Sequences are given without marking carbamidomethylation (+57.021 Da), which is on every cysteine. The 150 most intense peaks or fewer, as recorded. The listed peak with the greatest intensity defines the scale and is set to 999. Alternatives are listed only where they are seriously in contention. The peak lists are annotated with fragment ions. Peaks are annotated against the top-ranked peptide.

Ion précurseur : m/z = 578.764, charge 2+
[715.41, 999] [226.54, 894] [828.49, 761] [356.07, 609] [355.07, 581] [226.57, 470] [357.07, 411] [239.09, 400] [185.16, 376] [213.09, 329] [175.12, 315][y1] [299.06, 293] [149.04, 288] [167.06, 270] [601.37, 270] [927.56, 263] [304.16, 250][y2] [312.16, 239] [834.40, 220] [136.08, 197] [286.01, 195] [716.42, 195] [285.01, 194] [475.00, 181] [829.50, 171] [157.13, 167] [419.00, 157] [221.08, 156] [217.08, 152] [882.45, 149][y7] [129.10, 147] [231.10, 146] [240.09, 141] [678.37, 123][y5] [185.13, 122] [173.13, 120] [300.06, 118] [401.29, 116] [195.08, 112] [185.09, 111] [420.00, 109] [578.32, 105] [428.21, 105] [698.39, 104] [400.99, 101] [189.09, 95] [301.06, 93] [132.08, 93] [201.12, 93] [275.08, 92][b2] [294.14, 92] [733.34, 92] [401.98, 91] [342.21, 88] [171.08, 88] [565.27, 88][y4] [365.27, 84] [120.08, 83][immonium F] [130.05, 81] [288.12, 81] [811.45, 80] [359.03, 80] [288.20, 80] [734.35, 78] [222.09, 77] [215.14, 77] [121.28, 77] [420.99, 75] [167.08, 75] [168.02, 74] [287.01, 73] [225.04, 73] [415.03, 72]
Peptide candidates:
* NCGFINFER - 0.90
Mods: only the fixed ones
Monoisotopic mass: 1155.5131 Da
Intensity explained: 8%
Bonds covered: 5 of 8
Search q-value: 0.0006
Neutral mass: 1155.513 Da
Another precursor seems to contribute: ETVINAELIR (2+, m/z 579.33): 231.10 b2; 288.20 y2; 401.29 y3; 601.37 y5; 715.41 y6; 828.49 y7

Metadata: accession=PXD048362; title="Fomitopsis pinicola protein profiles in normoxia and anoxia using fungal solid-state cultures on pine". The analysed material came from Fomitopsis pinicola. Proteins were proteolysed with trypsin. Run on Orbitrap Exploris 480.